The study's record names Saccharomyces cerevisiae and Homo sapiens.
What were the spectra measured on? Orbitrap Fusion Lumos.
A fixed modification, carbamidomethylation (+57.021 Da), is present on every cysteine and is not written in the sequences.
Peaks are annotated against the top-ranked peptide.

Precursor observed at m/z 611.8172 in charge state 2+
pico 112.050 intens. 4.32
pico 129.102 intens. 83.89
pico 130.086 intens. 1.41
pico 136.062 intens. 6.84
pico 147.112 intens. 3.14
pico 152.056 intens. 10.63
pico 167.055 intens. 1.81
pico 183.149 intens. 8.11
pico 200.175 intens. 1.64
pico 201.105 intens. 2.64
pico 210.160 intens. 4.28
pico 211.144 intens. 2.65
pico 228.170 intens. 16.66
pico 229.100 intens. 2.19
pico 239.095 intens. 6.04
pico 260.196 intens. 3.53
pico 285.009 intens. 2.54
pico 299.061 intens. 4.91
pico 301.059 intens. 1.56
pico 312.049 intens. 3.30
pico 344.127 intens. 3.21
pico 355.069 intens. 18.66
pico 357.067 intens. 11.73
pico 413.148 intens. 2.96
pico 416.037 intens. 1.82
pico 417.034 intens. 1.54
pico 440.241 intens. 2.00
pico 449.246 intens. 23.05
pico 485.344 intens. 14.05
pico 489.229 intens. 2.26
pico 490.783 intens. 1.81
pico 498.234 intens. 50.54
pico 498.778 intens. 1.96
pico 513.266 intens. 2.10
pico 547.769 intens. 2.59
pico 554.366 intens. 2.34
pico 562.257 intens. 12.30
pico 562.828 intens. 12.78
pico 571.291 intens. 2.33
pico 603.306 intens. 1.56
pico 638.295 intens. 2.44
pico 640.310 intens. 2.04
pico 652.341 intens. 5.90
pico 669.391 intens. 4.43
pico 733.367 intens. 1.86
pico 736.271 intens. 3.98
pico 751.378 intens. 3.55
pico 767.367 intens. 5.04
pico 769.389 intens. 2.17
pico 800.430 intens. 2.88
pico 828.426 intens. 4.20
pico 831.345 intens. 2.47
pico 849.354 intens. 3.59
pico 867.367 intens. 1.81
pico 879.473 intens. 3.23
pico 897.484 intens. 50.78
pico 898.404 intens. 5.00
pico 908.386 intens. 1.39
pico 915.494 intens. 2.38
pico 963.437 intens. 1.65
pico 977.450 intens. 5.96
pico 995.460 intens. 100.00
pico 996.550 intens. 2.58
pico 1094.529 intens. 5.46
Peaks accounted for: 147.11 y1 | 260.20 y2 | 485.34 y4 | 652.34 y5 | 767.37 y6 | 898.40 y7 | 995.46 y8 | 498.23 y8^2+ | 1094.53 y9 | 547.77 y9^2+ | 228.17 b2 | 571.29 b5 | 963.44 b8 | 129.10 y1-H2O | 130.09 y1-NH3 | 554.37 y5-H3PO4 | 669.39 y6-H3PO4 | 800.43 y7-H3PO4 | 897.48 y8-H3PO4 | 977.45 y8-H2O | 449.25 y8-H3PO4^2+ | 489.23 y8-H2O^2+ | 996.55 y9-H3PO4 | 498.78 y9-H3PO4^2+ | 210.16 b2-H2O | 211.14 b2-NH3 | 640.31 b6-H3PO4 | 200.18 a2 | 562.83 parent-H3PO4^2+ | 603.31 parent-NH3^2+ | 201.11 int PM-CO | 229.10 int PM | 344.13 int PMD | 736.27 int PMDS(+79.97)PK
Proposed peptide: KVPMDS(+79.97)PKLK (confidence 99%)
Monoisotopic mass: 1221.6192 Da
Mass error: +0.5 ppm
Precursor neutral mass: 1221.620 Da